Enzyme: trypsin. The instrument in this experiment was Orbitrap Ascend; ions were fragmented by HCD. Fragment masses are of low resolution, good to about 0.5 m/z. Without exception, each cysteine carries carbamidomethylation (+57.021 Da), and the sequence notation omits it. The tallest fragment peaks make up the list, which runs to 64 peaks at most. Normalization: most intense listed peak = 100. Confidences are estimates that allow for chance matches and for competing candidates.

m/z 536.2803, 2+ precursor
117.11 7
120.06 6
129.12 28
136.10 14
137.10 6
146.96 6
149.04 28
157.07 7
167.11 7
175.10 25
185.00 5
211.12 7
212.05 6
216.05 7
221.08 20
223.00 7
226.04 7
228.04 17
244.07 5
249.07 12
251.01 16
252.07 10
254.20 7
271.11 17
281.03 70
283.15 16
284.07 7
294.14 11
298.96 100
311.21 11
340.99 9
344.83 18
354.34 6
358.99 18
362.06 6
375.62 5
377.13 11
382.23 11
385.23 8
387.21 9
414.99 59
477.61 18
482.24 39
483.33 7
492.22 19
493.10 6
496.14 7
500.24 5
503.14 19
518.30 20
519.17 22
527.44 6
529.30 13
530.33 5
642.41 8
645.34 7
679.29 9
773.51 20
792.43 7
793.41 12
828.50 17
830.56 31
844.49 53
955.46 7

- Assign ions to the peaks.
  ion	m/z
Imm-Y	136.10
b(2)-NH3	211.12
b(2)	228.04
a(3)	271.11
b(3)-H2O	281.03
b(3)	298.96
y(6)++	358.99
y(3)	385.23
y(7)++	387.21
y(4)	482.24
y(4) isotope	483.33
prec-H2O++	527.44
y(5)	645.34
y(7)	773.51
y(8)	844.49
y(9)-NH3	955.46

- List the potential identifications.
  VQAGAYPTEK(+8)
ID confidence: firm